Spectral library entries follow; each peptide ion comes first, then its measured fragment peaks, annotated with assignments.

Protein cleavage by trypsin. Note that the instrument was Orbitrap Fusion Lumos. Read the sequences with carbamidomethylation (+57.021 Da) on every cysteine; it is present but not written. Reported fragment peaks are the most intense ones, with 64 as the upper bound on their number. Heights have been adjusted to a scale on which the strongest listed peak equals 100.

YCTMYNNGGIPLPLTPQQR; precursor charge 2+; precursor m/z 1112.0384
134.055	1	?
136.075	5	Y immonium
156.031	1	?
175.119	5	y1
180.238	1	?
181.097	4	?
192.389	1	?
211.143	3	int. IP
226.118	2	int. PQ
233.092	3	?
286.152	2	y2-NH3
312.190	3	int. PLT
316.130	3	?
324.101	5	b2
334.138	7	?
334.889	2	?
354.177	2	int. PQQ
370.850	1	?
375.121	3	?
407.137	7	b3-H2O
421.271	2	?
425.148	8	b3
511.261	8	y4-NH3
528.288	34	y4
538.173	2	b4-H2O
555.716	2	?
556.190	2	b4
574.260	2	?
624.248	2	?
629.337	12	y5
703.250	2	?
822.446	5	y7-NH3
839.473	43	y7
930.314	2	b7-NH3
952.549	3	y8
1005.578	4	?
1031.604	2	y9-H2O
1032.575	3	y9-NH3
1049.608	100	y9
1162.689	3	y10
1219.713	5	y11
1276.738	9	y12
1390.753	6	?
1391.775	3	?
1504.821	11	y14
1667.890	2	y15
1909.851	2	?
Reliability: 0.99

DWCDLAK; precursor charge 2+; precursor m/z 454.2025
110.071	2	?
118.065	2	?
120.044	4	?
120.080	5	?
129.102	13	y1-H2O
130.065	12	?
130.086	10	y1-NH3
132.081	21	?
133.043	9	C(cam) immonium
136.076	9	?
143.045	32	?
143.117	6	?
146.060	3	?
147.113	20	y1
158.084	6	?
159.091	12	W immonium
163.087	3	?
169.076	5	?
170.060	10	?
171.112	4	?
174.055	18	?
175.118	3	?
178.188	2	?
185.055	3	?
187.086	20	?
199.087	2	?
200.139	4	y2-H2O
201.123	5	y2-NH3
211.087	2	?
218.150	26	y2
225.066	4	?
229.118	4	int. DL
239.081	6	?
242.092	2	?
256.108	10	?
272.171	5	?
274.118	86	a2
276.065	35	int. CD
276.170	3	?
283.143	2	?
284.102	17	b2-H2O
286.140	3	?
302.114	13	b2
331.233	22	y3
361.152	6	?
389.148	40	int. CDL
432.186	3	?
436.684	4	?
446.259	18	y4
457.287	4	?
460.186	8	int. CDLA
462.145	3	b3
515.283	3	?
542.138	3	?
571.332	3	?
588.280	2	y5-H2O
589.267	5	y5-NH3
606.291	100	y5
658.365	12	?
771.440	4	?
775.338	12	y6-NH3
792.364	4	y6
802.357	3	?
886.474	6	?
Reliability: 0.99

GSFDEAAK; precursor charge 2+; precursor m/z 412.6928
115.086	3	?
117.066	7	a2
120.081	100	F immonium
129.102	15	y1-H2O
130.086	8	y1-NH3
131.081	17	?
145.061	4	b2
147.113	14	y1
159.076	9	?
175.119	5	?
191.118	4	?
200.140	3	y2-H2O
207.113	8	?
212.103	6	?
217.133	4	?
218.151	18	y2
230.077	4	?
235.107	3	?
245.077	4	?
263.103	5	?
289.187	6	y3
316.113	7	int. DEA
327.131	15	?
329.649	5	?
330.185	4	?
337.162	3	?
337.662	16	?
340.665	3	y6++
347.193	3	?
348.194	5	?
359.118	3	?
360.122	5	?
392.145	3	int. FDE
400.218	3	y4-H2O
418.228	9	y4
429.177	4	?
440.147	2	?
456.171	4	?
457.175	7	?
458.178	8	?
462.219	6	?
464.224	5	?
500.217	3	?
528.211	3	?
529.214	4	?
533.256	25	y5
560.239	3	?
561.240	4	?
576.261	5	?
577.264	16	?
578.266	25	?
673.315	3	?
674.317	14	?
675.319	90	?
680.324	17	y6
744.479	4	?
803.432	2	?
813.430	3	?
858.490	12	?
1005.557	17	?
1031.538	4	?
1058.594	4	?
1076.594	38	?
1147.633	5	?
Reliability: 0.99

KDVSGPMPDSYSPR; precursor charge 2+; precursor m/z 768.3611
101.107	6	a1
129.102	23	?
141.101	2	?
153.101	3	?
171.113	5	?
175.119	4	y1
183.149	3	?
187.107	3	int. VS
201.104	2	int. PM-CO
209.091	4	?
215.101	2	int. DV
226.118	17	b2-H2O
227.101	6	b2-NH3
229.098	2	int. PM
242.114	3	int. SGP
244.129	19	b2
255.107	5	?
255.143	7	y2-NH3
272.171	9	y2
297.158	4	?
301.151	4	?
308.160	2	?
313.150	4	?
315.201	5	a3
325.187	9	b3-H2O
326.172	2	b3-NH3
331.160	8	?
342.178	3	y3-NH3
343.197	20	b3
359.202	6	y3
388.183	3	?
402.233	2	a4
412.218	7	b4-H2O
430.228	8	b4
469.241	2	b5-H2O
487.249	9	b5
522.266	2	y4
550.213	3	int. PDSYS
607.340	2	?
609.298	54	y5
639.344	6	?
697.332	4	b7-H2O
715.341	9	b7
724.325	5	y6
804.351	4	y7-NH3
808.389	4	?
821.376	66	y7
927.419	6	b9
952.419	9	y8
967.475	3	?
968.464	2	?
1049.469	68	y9
1088.473	5	y10-H2O
1106.490	70	y10
1175.512	8	y11-H2O
1179.543	12	?
1193.522	86	y11
1264.557	2	b12
1292.593	31	y12
1407.616	31	y13
1417.601	3	?
1462.634	2	?
1517.699	11	?
1535.712	100	parent
Reliability: 0.99

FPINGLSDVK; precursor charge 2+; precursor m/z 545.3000
110.071	3	?
120.081	20	F immonium
129.102	10	y1-H2O
130.065	1	?
130.086	6	y1-NH3
133.043	2	?
136.076	4	?
141.102	1	?
147.113	12	y1
158.092	2	?
159.091	2	?
167.093	1	?
169.096	3	?
175.119	6	?
183.149	17	int. PI-CO
185.164	1	?
195.087	1	?
211.143	7	int. PI
217.133	11	a2
228.170	2	y2-H2O
240.135	1	?
245.128	11	b2
246.127	3	?
246.181	25	y2
285.156	3	int. ING
286.148	3	?
325.187	4	int. PIN
358.211	2	b3
361.207	1	y3
382.208	1	int. PING
387.272	1	?
402.235	2	?
416.262	4	?
444.244	2	?
448.238	4	y4
463.254	2	y9-NH3++
469.201	1	?
470.193	1	?
487.214	3	?
495.290	2	int. PINGL
501.318	3	?
527.293	7	?
528.279	4	?
558.283	1	?
569.257	2	?
600.300	1	?
612.332	2	?
618.343	9	y6
664.374	2	?
680.329	2	?
697.350	9	?
715.355	4	y7-NH3
732.388	36	y7
743.360	1	?
827.402	2	?
828.444	1	y8-NH3
844.417	7	b8
845.468	25	y8
851.457	2	?
940.487	1	?
942.524	38	y9
970.406	1	?
1089.599	100	?
Reliability: 0.99